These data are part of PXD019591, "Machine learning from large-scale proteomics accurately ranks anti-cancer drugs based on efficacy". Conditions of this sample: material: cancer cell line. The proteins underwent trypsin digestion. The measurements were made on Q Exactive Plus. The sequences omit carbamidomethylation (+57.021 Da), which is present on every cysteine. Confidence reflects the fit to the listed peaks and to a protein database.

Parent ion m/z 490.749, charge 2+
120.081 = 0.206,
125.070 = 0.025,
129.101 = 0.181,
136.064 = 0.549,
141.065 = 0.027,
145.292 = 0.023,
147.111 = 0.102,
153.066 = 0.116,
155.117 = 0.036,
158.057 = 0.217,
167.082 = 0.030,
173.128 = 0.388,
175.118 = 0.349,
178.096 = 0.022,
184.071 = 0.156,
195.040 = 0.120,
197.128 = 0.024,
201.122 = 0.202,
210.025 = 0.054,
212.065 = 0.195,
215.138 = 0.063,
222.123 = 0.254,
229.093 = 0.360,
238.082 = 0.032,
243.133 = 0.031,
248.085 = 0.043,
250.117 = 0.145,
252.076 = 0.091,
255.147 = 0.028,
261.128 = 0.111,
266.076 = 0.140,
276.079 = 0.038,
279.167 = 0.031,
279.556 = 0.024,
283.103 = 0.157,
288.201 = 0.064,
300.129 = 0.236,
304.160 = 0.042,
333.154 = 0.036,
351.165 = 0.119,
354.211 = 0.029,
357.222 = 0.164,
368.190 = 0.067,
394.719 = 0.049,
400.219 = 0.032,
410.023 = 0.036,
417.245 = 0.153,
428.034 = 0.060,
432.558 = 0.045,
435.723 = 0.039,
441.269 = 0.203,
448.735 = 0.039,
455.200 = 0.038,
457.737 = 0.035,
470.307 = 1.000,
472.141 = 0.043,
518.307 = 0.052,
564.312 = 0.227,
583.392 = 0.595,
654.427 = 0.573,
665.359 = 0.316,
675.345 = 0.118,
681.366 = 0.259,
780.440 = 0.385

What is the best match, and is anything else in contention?
NNAIIS(+79.97)LR
Confidence: high

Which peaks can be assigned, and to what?
y4-H3PO4	470.307
y5-H3PO4	583.392
y6-H3PO4	654.427
b2	229.093
y1	175.118
y5	681.366
b3	300.129
b2-NH3	212.065
y3-H3PO4	357.222
b3-NH3	283.103
y6-NH3++	368.190
y2	288.201
y3	455.200

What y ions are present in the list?
y1, y2, y3 and y5.